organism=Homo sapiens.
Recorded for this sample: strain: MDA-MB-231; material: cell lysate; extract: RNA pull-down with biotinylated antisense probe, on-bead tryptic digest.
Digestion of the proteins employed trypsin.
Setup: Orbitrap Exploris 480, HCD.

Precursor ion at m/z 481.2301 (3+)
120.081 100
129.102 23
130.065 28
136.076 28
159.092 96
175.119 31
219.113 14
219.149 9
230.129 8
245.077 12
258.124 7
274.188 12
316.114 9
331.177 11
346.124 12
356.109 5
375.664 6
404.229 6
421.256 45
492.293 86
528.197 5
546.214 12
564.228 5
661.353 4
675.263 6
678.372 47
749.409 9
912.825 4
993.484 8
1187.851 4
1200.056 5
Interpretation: FATEDEAWAFVR - 0.99
Calculated mass: 1440.6674 Da | Mass error: +0.8 ppm | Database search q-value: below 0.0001 | From protein: Ribonuclease H1 (RNASEH1, O60930) | Protein positions: 61-72 | Observed mass: 1440.668 Da
Marked peaks:
* 175.119 = y1 +R
* 274.188 = y2 +V
* 421.256 = y3 +F
* 492.293 = y4 +A
* 678.372 = y5 +W
* 749.409 = y6 +A
* 993.484 = y8 +DE
* 219.113 = b2 +FA
* 564.228 = b5 +TED
* 404.229 = y3-17
* 331.177 = y5-17^2+
* 546.214 = b5-18
* 675.263 = b6-18
* 230.129 = int(AW-28)
* 245.077 = int(ED)
* 258.124 = int(AW)
* 316.114 = int(DEA)
* 346.124 = int(TED)
* 120.081 = immonium F
* 159.092 = immonium W